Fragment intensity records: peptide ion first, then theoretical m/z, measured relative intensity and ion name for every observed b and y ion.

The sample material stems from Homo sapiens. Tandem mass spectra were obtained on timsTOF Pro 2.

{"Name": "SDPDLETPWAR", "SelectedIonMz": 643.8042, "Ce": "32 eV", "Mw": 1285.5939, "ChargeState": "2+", "mz": [415.146,528.230,529.288,630.336,657.273,758.320,759.378,872.462,987.489,1084.542], "intensity": [34,61,59,100,15,75,63,62,61,42], "label": ["b4","b5","y4","y5","b6","b7","y6","y7","y8","y9"]}

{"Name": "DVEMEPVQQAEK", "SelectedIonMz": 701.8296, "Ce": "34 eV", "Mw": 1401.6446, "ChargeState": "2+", "mz": [215.103,344.145,347.193,475.186,603.310,604.228,799.431,928.473,1127.504,1188.557], "intensity": [49,99,53,44,60,30,100,32,24,31], "label": ["b2","b3","y3","b4","y5","b5","y7","y8","b10","y10"]}

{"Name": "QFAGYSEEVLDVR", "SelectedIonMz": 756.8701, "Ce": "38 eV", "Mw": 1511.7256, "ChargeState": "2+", "mz": [274.187,276.134,347.171,389.214,404.193,502.298,567.256,601.367,654.288,730.409,783.331,859.452,946.484,1109.547,1166.569,1237.606,1384.674], "intensity": [22,13,10,9,11,21,13,5,5,12,10,100,33,5,9,3,2], "label": ["y2","b2","b3","y3","b4","y4","b5","y5","b6","y6","b7","y7","y8","y9","y10","y11","y12"]}

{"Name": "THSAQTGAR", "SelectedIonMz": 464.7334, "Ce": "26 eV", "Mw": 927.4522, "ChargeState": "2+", "mz": [239.114,303.178,326.146,397.183,404.225,525.242,532.284,603.321,626.289,683.311,690.353,754.348,827.412], "intensity": [42,16,18,4,8,10,8,51,20,9,100,9,4], "label": ["b2","y3","b3","b4","y4","b5","y5","y6","b6","b7","y7","b8","y8"]}